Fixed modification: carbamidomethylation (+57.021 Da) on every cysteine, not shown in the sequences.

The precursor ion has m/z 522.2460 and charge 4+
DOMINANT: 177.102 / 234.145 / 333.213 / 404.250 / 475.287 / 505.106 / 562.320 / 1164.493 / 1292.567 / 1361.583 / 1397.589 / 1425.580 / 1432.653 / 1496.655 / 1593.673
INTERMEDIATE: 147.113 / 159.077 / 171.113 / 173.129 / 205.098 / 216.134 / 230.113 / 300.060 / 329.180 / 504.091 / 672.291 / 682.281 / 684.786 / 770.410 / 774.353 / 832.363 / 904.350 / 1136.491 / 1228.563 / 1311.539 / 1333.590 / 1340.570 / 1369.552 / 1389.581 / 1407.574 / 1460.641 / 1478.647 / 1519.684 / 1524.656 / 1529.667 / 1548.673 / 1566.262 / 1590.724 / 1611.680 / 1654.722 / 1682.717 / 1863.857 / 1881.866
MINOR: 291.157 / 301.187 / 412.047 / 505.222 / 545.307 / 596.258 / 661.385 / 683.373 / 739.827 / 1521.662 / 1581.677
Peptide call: GFTNFALDFLM(ox)GGVSAAVSK, carrying a calcium ion in place of two protons (+37.947 Da) at an undetermined site
Est. probability: 90%
Fragment matches: 147.11 -> y1 | 234.15 -> y2 | 333.21 -> y3 | 404.25 -> y4 | 475.29 -> y5 | 562.32 -> y6 | 661.39 -> y7 | 1881.87 -> y18 | 205.10 -> b2 | 904.35 -> b8 | 1164.49 -> b10 | 1311.54 -> b11 | 1425.58 -> b13 | 1524.66 -> b14 | 1611.68 -> b15 | 1682.72 -> b16 | 216.13 -> y2-H2O | 1863.86 -> y18-H2O | 1361.58 -> b13-CH4SO | 1407.57 -> b13-H2O | 1460.64 -> b14-CH4SO | 1593.67 -> b15-H2O | 177.10 -> a2 | 1397.59 -> a13 | 1496.66 -> a14 | 1654.72 -> a16 | 159.08 -> int. SA | 171.11 -> int. AV | 230.11 -> int. SAA | 329.18 -> int. VSAA

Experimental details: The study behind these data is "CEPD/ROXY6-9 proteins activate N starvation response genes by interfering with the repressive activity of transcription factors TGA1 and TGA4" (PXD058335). Material from Arabidopsis thaliana was analysed. The sample: strain: Col-0; material: root; treatment: biotin 150 µM, 1 h; extract: streptavidin pull-down of biotinylated proteins. enzyme=trypsin. Mass spectrometer: Q Exactive HF. The software merged each recognised isotope cluster into one peak at charge 1.